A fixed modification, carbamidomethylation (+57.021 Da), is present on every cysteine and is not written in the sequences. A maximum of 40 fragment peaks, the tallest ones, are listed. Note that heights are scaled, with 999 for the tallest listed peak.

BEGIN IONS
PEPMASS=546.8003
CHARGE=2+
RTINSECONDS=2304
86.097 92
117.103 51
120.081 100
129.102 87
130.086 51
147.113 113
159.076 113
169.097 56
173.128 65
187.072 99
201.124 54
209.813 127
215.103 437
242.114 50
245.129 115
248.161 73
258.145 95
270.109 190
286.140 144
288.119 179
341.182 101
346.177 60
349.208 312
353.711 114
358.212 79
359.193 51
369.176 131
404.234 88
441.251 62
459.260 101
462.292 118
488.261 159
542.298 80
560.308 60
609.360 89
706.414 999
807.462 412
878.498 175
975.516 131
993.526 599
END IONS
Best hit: VN[+0.9840]ATPFITTK
Probability: 99%
Chemical formula: C50H81N11O16
Monoisotopic mass: 1091.5863 Da
Mass error: -0.2 ppm
Bonds covered: 9 of 9
Measured neutral mass: 1091.586 Da
Residues the ladder does not order: none
Fragment matches: 147.11 y1 | 248.16 y2 | 349.21 y3 | 462.29 y4 | 609.36 y5 | 706.41 y6 | 353.71 y6(2+) | 807.46 y7 | 404.23 y7(2+) | 878.50 y8 | 993.53 y9 | 215.10 b2 | 286.14 b3 | 129.10 y1-H2O | 130.09 y1-NH3 | 975.52 y9-H2O | 488.26 y9-H2O(2+) | 369.18 b4-H2O | 258.15 a3 | 159.08 internal-N[+0.9840]A-CO | 187.07 internal-N[+0.9840]A | 245.13 internal-PF | 270.11 internal-N[+0.9840]AT-H2O | 288.12 internal-N[+0.9840]AT | 346.18 internal-TPF | 358.21 internal-PFI | 459.26 internal-TPFI | 560.31 internal-PFITT | 86.10 Imm-L/I | 120.08 Imm-F

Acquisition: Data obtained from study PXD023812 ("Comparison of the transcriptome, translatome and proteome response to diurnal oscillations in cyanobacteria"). The origin of the sample is Synechocystis sp. PCC 6803 substr. GT-I. The sample: strain: PCC 6803 substrain GT-I; material: cells; medium: BG-11; setting: turbidostat photobioreactor, artificial day-night light regime, 7% CO2. Digest: trypsin. Acquired on Q Exactive HF with HCD.